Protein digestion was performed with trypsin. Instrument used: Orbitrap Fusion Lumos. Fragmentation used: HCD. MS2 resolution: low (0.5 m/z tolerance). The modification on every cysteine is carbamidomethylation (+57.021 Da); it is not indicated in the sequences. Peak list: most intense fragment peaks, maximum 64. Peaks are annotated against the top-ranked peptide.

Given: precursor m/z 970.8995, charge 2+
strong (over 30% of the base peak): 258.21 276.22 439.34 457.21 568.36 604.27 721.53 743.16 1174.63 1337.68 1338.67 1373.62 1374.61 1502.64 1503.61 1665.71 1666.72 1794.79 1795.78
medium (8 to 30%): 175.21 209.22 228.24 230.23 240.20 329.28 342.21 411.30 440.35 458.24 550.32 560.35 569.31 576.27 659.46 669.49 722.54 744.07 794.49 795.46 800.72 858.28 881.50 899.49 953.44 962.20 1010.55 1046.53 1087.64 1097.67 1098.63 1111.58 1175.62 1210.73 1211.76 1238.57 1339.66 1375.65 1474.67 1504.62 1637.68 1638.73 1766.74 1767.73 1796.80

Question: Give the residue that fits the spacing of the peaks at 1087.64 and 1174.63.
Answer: The distance between the peaks is 86.99, which fits the residue mass of serine (S), 87.03.

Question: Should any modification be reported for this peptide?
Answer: Yes, the peptide bears cyclisation to pyroglutamate on the N-terminus.

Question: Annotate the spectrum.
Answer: {"y2 +EK": 276.22, "y3 +Y": 439.34, "y4 +E": 568.36, "y8": 1087.64, "y9 +S": 1174.63, "y10 +Y": 1337.68, "y10(2+)": 669.49, "y11(2+) +F": 743.16, "y12(2+) +D": 800.72, "y13(2+) +D": 858.28, "b3 +(pyro)-QDD": 342.21, "b4 +D": 457.21, "b5 +F": 604.27, "b9": 1111.58, "b11 +FD": 1373.62, "b12 +E": 1502.64, "b13 +Y": 1665.71, "b14 +E": 1794.79, "y2-H2O": 258.21, "y4-H2O": 550.32, "b2-H2O": 209.22, "a5": 576.27, "a12": 1474.67, "a13": 1637.68, "a14": 1766.74, "p-H2O(2+)": 962.20, "y3 isotope": 440.35, "b4 isotope": 458.24, "y4 isotope": 569.31, "y9 isotope": 1175.62, "b11 isotope": 1374.61, "b12 isotope": 1503.61, "b13 isotope": 1666.72, "b14 isotope": 1795.78}

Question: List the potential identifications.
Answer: (pyro)-QDDDFYSTRFDEYEK
Certainty: firm, 99%
Close rivals: none

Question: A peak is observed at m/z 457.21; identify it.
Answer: At m/z 457.21 the ion is b4, which denotes the first 4 residues (QDDD), charge 1+.

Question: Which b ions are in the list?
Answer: b3, b4, b5, b9, b11, b12, b13 and b14.

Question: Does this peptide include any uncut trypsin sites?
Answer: Count: 1. Location: after R9.